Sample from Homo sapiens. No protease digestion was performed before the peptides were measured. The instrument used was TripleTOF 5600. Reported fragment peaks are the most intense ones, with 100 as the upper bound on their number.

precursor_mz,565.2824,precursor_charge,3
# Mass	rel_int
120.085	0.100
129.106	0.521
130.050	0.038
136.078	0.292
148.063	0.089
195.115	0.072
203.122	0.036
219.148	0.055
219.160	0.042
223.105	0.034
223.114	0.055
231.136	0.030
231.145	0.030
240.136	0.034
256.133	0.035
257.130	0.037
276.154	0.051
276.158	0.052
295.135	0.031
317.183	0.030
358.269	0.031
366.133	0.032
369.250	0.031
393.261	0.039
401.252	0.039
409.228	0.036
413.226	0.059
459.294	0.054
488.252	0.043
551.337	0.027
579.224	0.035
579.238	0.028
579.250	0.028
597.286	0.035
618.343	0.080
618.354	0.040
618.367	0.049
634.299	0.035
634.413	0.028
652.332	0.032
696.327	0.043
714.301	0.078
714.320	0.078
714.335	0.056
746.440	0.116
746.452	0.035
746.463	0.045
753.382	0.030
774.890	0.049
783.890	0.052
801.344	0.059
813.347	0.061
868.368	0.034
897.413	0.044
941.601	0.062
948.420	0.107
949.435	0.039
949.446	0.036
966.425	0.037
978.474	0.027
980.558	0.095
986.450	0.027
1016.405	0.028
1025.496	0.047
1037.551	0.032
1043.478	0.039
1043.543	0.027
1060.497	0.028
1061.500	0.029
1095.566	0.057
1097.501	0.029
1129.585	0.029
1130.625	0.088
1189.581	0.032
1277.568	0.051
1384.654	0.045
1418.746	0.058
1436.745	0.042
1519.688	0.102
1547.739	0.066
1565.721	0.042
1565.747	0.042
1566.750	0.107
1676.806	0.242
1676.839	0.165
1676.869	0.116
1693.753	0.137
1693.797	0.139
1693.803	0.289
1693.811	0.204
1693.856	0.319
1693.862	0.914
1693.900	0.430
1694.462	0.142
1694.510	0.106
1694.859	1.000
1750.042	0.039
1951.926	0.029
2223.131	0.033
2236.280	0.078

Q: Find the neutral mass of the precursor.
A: Mass (neutral) 1692.825 Da, computed as (m/z − 1.00728) × 3.

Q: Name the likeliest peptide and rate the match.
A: KGSYYDSFKLQTKE
Match probability: 0.90
Not ruled out: none close

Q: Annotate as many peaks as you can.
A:
- 130.050: y1-H2O
- 136.078: immonium Y
- 148.063: y1
- 256.133: b3-NH3
- 276.154: y2
- 618.343: y5
- 714.301: b6
- 746.440: y6
- 801.344: b7
- 948.420: b8
- 949.435: b8 iso1
- 980.558: y8
- 1095.566: y9
- 1189.581: b10
- 1547.739: y13-H2O
- 1565.747: y13
- 1693.856: prec

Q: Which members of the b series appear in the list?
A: b6, b7, b8 and b10.

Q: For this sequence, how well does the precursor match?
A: Against the calculated m/z of 565.2859, the error is -6.2 ppm.